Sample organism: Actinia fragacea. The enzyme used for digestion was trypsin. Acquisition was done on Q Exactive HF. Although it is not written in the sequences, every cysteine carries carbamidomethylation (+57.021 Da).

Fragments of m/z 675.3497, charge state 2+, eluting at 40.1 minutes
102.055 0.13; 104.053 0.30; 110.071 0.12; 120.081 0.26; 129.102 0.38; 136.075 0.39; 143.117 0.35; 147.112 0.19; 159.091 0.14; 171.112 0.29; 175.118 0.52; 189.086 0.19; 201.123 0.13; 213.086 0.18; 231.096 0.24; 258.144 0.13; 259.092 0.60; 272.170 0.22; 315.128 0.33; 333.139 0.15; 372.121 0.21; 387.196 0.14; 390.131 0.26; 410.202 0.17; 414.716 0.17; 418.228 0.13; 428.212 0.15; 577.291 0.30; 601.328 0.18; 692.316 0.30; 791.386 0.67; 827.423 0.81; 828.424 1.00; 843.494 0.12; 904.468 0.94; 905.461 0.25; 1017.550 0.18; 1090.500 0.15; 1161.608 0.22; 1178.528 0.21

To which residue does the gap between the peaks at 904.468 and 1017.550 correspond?
It works out to 113.082, which fits leucine or isoleucine (L/I) (residue mass 113.084).

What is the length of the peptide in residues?
Residue count: 13.

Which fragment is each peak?
| m/z | ion |
|---|---|
| 175.12 | y1 +R |
| 577.29 | y5 |
| 692.32 | y6 +D |
| 791.39 | y7 +V |
| 904.47 | y8 +I |
| 1017.55 | y9 +I |
| 1161.61 | y11 +GS |
| 189.09 | b2 +ST |
| 333.14 | b4 +GS |
| 315.13 | b4-H2O |
| 428.21 | b5-H2O |
| 258.14 | int GSI |

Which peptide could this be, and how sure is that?
STGSIIVDSSLDR (0.99)

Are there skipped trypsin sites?
Zero.